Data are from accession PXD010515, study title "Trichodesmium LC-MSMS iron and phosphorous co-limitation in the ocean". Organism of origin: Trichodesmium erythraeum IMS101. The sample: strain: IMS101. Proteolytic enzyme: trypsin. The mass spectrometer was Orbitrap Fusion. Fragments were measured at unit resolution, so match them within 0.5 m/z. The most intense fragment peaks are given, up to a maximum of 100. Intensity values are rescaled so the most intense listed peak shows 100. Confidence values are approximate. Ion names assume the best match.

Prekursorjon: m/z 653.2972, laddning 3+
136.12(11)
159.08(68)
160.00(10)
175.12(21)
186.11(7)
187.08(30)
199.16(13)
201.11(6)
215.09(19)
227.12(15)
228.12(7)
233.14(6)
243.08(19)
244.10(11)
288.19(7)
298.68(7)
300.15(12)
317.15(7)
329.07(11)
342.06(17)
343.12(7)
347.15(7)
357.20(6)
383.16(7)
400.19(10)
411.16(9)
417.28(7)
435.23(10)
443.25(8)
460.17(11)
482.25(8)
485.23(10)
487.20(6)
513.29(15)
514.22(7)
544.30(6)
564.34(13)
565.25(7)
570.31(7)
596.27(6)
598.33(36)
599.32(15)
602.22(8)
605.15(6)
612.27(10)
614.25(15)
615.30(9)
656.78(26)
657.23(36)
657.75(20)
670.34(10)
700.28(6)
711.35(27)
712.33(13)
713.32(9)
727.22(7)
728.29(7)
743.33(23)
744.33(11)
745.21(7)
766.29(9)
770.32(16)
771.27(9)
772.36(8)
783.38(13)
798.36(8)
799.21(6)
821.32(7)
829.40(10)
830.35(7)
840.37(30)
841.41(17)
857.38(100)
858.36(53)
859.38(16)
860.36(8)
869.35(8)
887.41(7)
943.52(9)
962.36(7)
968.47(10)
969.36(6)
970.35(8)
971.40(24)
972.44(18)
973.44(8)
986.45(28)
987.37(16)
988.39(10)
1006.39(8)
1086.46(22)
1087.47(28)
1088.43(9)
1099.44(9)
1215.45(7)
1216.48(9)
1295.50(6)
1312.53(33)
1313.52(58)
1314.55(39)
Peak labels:
y1 175.12
y3 417.28
y4 564.34
y5 711.35
y6 840.37
y7 971.40
y8 1086.46
y9 1215.45
y10 1312.53
y10^2 657.23
b2 187.08
b3 300.15
b7 743.33
y3-17 400.19
y10-17 1295.50
b4-18 411.16
b9-18^2 485.23
a2 159.08
y5 iso1 712.33
b7 iso1 744.33
y6 iso1 841.41
y7 iso1 972.44
ID: SVLEGC(+57.02)PEDMEFFNKR
Certainty: high, 99%
Other candidates: none found
Modifications: carbamidomethylation on C6
Monoisotopic mass: 1956.8710 Da
Mass error: -0.6 ppm
Share of listed intensity explained: 30%
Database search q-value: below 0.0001
Species: Trichodesmium erythraeum
Order not shown by the fragments: S1-V2, E4-C6, N14-K15